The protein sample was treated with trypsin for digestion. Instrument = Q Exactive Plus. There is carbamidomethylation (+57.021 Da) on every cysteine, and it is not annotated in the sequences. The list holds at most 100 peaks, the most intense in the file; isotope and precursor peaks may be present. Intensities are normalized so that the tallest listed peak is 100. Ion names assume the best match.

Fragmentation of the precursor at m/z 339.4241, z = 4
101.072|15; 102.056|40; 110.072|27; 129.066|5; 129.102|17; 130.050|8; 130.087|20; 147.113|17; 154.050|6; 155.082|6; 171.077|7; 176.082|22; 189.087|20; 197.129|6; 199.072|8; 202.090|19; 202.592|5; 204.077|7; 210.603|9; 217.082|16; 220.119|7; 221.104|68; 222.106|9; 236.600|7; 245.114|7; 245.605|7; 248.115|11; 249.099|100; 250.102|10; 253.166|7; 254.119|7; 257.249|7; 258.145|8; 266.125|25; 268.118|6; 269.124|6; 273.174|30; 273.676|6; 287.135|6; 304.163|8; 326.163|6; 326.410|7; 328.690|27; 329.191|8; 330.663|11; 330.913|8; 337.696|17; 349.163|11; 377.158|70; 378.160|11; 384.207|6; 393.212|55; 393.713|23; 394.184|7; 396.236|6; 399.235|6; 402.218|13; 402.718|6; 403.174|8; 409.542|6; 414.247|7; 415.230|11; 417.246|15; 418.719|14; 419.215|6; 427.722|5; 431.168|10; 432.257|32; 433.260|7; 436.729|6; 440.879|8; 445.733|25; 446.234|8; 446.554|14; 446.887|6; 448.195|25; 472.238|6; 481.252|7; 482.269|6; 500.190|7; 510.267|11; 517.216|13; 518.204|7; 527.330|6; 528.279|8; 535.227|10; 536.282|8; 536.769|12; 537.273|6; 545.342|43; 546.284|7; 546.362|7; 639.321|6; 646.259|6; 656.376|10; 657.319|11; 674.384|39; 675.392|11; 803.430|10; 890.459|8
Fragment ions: 147.113 is y1 +K; 432.257 is y3 +RE; 545.342 is y4 +I; 273.174 is y4(2+); 674.384 is y5 +E; 337.696 is y5(2+); 803.430 is y6 +E; 402.218 is y6(2+); 890.459 is y7 +S; 445.733 is y7(2+); 481.252 is y8(2+) +A; 409.542 is y10(3+) +HQ; 266.125 is b2 +QH; 394.184 is b3 +Q; 129.102 is y1-H2O; 130.087 is y1-NH3; 258.145 is y2-H2O; 414.247 is y3-H2O; 415.230 is y3-NH3; 527.330 is y4-H2O; 656.376 is y5-H2O; 328.690 is y5-H2O(2+); 393.212 is y6-H2O(2+); 436.729 is y7-H2O(2+); 536.769 is y9-NH3(2+); 248.115 is b2-H2O; 249.099 is b2-NH3; 377.158 is b3-NH3; 448.195 is b4-NH3; 535.227 is b5-NH3; 268.118 is b5-NH3(2+); 101.072 is a1; 189.087 is int SE-CO; 199.072 is int SE-H2O; 217.082 is int SE; 269.124 is int QAS-H2O; 287.135 is int QAS; 399.235 is int EIR; 528.279 is int EEIR; 102.056 is immonium E; 110.072 is immonium H; 250.102 is b2-NH3+i; 273.676 is y4(2+)+i; 329.191 is y5-H2O(2+)+i; 378.160 is b3-NH3+i; 393.713 is y6-H2O(2+)+i; 402.718 is y6(2+)+i; 433.260 is y3+i; 446.234 is y7(2+)+i; 537.273 is y9-NH3(2+)+i; 675.392 is y5+i
Ranking:
  QHQASEEIREK, confident, 99%
Error: +2.7 ppm
Share of listed intensity explained: 66%
Backbone bonds with an ion: 9 of 10
Neutral mass: 1353.667 Da
Order taken from the database: R9-E10